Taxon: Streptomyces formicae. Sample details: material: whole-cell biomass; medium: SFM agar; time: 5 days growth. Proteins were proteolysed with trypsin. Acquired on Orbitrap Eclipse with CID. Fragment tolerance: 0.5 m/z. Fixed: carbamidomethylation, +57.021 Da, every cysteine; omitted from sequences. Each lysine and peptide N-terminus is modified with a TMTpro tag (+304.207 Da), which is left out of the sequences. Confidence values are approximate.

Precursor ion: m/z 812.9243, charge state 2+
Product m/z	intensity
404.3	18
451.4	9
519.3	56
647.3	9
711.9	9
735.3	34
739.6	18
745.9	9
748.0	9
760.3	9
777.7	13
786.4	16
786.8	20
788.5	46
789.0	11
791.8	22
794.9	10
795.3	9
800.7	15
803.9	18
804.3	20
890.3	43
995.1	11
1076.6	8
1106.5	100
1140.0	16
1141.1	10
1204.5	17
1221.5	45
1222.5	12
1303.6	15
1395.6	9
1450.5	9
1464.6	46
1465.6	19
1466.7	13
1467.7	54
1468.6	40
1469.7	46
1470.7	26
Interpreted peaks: y5 = 735.3, y9 = 1106.5, y10 = 1221.5, b1 = 404.3, b2 = 519.3, b4 = 647.3, b6 = 890.3, b7 = 1076.6, b8 = 1204.5, b9 = 1303.6, b10 = 1450.5, precursor-18^2+ = 803.9, y10 M+1 = 1222.5
Candidates, best first:
1. VDGANEWQVFR (prob. 0.99)
Mods: only the fixed ones | Chemical formula: C67[13C]7H110N18[15N]2O21 | Mass error: +0.6 ppm | Share of listed intensity explained: 42% | Bond coverage: 8 of 10